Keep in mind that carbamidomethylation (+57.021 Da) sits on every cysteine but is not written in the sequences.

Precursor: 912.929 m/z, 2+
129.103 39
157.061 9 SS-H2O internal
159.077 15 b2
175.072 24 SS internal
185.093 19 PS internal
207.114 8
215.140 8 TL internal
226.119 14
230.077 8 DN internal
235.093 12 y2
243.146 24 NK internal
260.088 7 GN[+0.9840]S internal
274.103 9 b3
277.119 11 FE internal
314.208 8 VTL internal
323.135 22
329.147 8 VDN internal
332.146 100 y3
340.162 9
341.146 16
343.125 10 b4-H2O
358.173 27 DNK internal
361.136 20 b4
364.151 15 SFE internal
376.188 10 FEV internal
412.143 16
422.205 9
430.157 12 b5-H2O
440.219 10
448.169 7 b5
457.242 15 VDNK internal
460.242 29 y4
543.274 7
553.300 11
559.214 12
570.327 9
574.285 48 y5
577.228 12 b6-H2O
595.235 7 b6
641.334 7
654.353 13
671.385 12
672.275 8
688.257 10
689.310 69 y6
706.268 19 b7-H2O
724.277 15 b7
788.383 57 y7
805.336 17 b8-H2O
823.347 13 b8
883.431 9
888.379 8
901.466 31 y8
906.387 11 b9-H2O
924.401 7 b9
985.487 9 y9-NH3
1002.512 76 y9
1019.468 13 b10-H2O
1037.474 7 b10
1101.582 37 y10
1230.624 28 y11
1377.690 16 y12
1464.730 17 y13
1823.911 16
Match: TGN[+0.9840]SSFEVTLVDNKPSE
Conf.: confident, 99%
Modifications: deamidation on N3
Elemental formula: C77H121N19O32
Share of listed intensity explained: 78%
Precursor neutral mass: 1823.843 Da
Order not shown by the fragments: T1-G2, S16-E17

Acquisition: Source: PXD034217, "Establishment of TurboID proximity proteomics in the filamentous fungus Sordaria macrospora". Sample origin: Sordaria macrospora. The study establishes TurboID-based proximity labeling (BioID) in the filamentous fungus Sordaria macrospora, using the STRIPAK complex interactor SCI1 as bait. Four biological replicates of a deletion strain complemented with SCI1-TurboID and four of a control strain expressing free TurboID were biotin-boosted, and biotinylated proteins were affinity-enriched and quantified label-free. Digest: trypsin. The data come from Q Exactive HF. Charge deconvolution was applied to those fragments whose charge was readable.